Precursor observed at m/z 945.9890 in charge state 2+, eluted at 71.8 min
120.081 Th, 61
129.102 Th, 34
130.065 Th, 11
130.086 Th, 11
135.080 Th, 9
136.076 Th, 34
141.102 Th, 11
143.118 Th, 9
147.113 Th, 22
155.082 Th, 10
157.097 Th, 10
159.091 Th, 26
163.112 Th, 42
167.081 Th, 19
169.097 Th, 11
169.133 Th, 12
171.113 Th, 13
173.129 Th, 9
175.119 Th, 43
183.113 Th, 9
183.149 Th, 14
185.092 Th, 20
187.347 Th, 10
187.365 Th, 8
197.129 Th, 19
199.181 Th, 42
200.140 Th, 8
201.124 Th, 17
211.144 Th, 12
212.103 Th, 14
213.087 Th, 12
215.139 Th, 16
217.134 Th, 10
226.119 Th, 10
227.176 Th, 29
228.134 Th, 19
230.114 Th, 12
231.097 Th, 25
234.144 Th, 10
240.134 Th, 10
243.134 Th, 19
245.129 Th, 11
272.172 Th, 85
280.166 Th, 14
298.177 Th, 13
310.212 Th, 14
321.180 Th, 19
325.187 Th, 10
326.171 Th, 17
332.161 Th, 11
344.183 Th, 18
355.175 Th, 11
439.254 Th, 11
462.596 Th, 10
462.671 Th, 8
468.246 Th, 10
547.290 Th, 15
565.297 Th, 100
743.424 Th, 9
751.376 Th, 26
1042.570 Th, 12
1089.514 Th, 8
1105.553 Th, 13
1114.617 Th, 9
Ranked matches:
1. LLTELESPAWWPFSSK: 99%
Modified residues: none
Elemental formula: C91H131N19O25
Theoretical neutral mass: 1889.9564 Da
Precursor mass error: +3.8 ppm
Intensity explained: 42%
Backbone bonds with an ion: 8 of 15
Precursor neutral mass: 1889.963 Da
Order not fixed by the main ion series: T3-S7, P8-W10
Annotation:
m/z 565.297: y_5
m/z 120.081: imm. F
m/z 199.181: a_2
m/z 129.102: y_1-H2O
m/z 227.176: b_2
m/z 751.376: y_6
m/z 159.091: imm. W
m/z 147.113: y_1
m/z 321.180: y_3
m/z 344.183: int. LTE
m/z 326.171: int. LTE-H2O
m/z 547.290: y_5-H2O
m/z 310.212: b_3-H2O
m/z 1105.553: y_9
m/z 130.086: y_1-NH3
m/z 332.161: int. PFS
m/z 355.175: int. PAW
m/z 439.254: b_4-H2O
m/z 468.246: y_4
m/z 234.144: y_2

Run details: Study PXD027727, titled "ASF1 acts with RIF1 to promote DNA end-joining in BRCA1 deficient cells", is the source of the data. Sample origin: Homo sapiens. The sample: strain: HEK293T; material: cells; genotype: overexpression of SFB-tagged ASF1B; treatment: bait: SFB-ASF1B; extract: tandem affinity purification. The peptides result from digestion with trypsin. Fragment spectra were generated by HCD and measured on Q Exactive HF.